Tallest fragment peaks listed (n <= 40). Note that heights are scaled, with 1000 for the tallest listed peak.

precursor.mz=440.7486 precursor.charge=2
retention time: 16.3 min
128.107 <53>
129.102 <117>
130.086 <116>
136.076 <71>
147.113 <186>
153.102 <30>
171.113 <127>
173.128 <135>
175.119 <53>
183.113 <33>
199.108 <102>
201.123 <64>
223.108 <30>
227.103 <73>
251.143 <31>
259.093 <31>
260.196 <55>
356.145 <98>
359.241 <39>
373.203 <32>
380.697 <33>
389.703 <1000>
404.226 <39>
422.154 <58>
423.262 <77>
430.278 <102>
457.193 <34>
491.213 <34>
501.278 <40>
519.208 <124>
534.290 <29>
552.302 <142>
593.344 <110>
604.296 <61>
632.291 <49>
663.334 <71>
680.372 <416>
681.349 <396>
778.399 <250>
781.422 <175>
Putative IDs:
* VTSYAALR [99%]
PTMs: none
Chemical formula: C39H65N11O12
Monoisotopic mass: 879.4814 Da
Error: +1.4 ppm
Intensity explained: 25%
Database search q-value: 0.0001
Source protein: Serine/threonine protein kinase (Amuc_1994, B2UP34)
Location: 255-262
Protein's organism: Akkermansia muciniphila
Stretches of unproven order: A6-L7
What each peak is: 175.119 y1, 359.241 y3, 430.278 y4, 593.344 y5, 680.372 y6, 781.422 y7, 201.123 b2, 183.113 b2-18, 173.128 a2, 136.076 Y immonium
Likely interfering peptide: TPEEYLK, 2+, precursor 440.23. Ions: 147.113 y1, 199.108 b2, 260.196 y2, 423.262 y3, 457.193 b4, 552.302 y4, 681.349 y5, 778.399 y6

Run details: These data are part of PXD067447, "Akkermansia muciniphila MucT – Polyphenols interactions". Source species: Akkermansia muciniphila ATCC BAA-835. Recorded for this sample: strain: MucT (ATCC BAA-835); material: cells; medium: basal medium; treatment: vehicle control; time: 21 h. Digestion was done with trypsin. Acquisition details: instrument Orbitrap Exploris 480, fragmentation HCD.